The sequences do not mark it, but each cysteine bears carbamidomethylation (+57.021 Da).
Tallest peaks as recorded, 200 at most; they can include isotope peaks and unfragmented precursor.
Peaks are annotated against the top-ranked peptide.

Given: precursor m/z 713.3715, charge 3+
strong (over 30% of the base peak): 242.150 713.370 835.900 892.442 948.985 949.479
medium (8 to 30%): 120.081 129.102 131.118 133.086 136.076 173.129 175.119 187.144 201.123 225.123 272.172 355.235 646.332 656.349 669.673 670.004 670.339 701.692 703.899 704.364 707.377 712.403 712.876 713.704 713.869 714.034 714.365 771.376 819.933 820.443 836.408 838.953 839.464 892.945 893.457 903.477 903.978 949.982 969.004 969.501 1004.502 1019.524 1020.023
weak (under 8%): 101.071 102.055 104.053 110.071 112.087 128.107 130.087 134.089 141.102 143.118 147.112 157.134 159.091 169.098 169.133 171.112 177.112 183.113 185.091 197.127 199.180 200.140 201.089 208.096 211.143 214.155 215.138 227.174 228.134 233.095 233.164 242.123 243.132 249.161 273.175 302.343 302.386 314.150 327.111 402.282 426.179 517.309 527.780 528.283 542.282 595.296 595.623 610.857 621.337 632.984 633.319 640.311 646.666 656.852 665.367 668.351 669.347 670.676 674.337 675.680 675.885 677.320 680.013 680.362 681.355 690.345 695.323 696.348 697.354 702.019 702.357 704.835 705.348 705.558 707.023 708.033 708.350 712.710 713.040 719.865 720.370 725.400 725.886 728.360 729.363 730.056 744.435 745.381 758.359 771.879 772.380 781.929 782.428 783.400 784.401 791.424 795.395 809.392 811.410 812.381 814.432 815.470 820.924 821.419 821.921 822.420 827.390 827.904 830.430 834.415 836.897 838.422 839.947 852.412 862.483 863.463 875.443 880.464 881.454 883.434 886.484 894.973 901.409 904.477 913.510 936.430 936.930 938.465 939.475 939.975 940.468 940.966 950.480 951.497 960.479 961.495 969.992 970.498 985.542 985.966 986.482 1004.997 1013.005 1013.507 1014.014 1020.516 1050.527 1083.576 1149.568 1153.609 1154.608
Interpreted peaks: 101.071 (Q immonium); 102.055 (E immonium); 112.087 (R-NH3 immonium); 120.081 (F immonium); 136.076 (Y immonium); 159.091 (W immonium); 175.119 (y1); 199.180 (internal-LL-CO); 214.155 (a2); 215.138 (internal-LE-CO); 225.123 (b2-NH3); 227.174 (internal-LL); 242.150 (b2); 243.132 (internal-LE); 355.235 (b3); 527.780 (y7^2); 528.283 (y7^2 isotope); 595.296 (y13^3); 656.349 (y9^2); 656.852 (y9^2 isotope); 669.347 (b11-NH3^2); 675.680 (y15^3); 705.348 (y10-NH3^2); 707.377 (precursor-H2O^3); 713.370 (precursor^3); 713.704 (precursor^3 isotope); 714.034 (precursor^3 2nd isotope); 714.365 (precursor^3 3rd isotope); 771.376 (y11^2); 771.879 (y11^2 isotope); 772.380 (y11^2 2nd isotope); 809.392 (b7-H2O); 827.390 (y12-NH3^2); 835.900 (y12^2); 836.408 (y12^2 isotope); 852.412 (b13^2); 883.434 (y13-H2O^2); 892.442 (y13^2); 892.945 (y13^2 isotope); 940.468 (y14-NH3^2); 940.966 (y14-NH3^2 isotope); 948.985 (y14^2); 949.479 (y14^2 isotope); 949.982 (y14^2 2nd isotope); 950.480 (y14^2 3rd isotope); 1004.502 (y15-NH3^2); 1004.997 (y15-NH3^2 isotope); 1013.005 (y15^2); 1013.507 (y15^2 isotope); 1014.014 (y15^2 2nd isotope)
Candidate: LQLLEDDKENRYWIFR (prob. 99%)
PTMs: none | Monoisotopic mass: 2137.0956 Da | Precursor mass error: -1.4 ppm | Cleavages seen: 9 of 15 | Neutral mass: 2137.093 Da | Stretches of unproven order: K8-E9, N10-W13, I14-F15

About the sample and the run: Sample organism: Homo sapiens. Recorded for this sample: material: cultured breast cancer cells. The proteins underwent trypsin digestion. Fragmentation type: HCD.